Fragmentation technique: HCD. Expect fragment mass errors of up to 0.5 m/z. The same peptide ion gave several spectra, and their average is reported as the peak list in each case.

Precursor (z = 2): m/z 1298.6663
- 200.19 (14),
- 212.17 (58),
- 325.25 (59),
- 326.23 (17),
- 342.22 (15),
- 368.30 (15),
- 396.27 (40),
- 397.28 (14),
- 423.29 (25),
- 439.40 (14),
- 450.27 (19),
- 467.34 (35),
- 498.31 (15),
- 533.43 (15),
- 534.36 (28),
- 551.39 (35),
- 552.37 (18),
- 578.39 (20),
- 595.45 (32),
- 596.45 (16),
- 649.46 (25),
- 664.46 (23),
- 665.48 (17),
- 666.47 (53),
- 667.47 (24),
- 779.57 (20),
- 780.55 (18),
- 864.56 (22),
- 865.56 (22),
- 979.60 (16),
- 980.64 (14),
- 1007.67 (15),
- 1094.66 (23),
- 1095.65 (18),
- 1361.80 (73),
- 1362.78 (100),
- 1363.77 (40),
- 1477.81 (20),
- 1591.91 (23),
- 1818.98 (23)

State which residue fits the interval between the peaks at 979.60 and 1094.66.
It works out to 115.06, which fits aspartate (D) (residue mass 115.03).

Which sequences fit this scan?
PNLAAQAINLNDPAVDDSLIQFEK
How sure: very high

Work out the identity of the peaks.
{"1361.80": "y12", "325.25": "b3", "212.17": "b2", "666.47": "b7", "396.27": "b4", "467.34": "b5", "551.39": "y4", "595.45": "b6", "534.36": "y4-NH3", "649.46": "b7-NH3", "423.29": "y3", "667.47": "b7 isotope", "664.46": "y5", "1094.66": "y9", "864.56": "y7", "578.39": "b6-NH3", "779.57": "b8", "450.27": "b5-NH3", "1095.65": "y9 isotope", "979.60": "y8", "596.45": "b6 isotope", "368.30": "a4", "533.43": "y4-H2O", "439.40": "a5", "397.28": "b4 isotope"}

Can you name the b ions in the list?
b2, b3, b4, b5, b6, b7 and b8.

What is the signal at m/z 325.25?
At m/z 325.25 the ion is b3, which denotes the first 3 residues (PNL), charge 1+.

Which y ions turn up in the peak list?
y3, y4, y5, y7, y8, y9 and y12.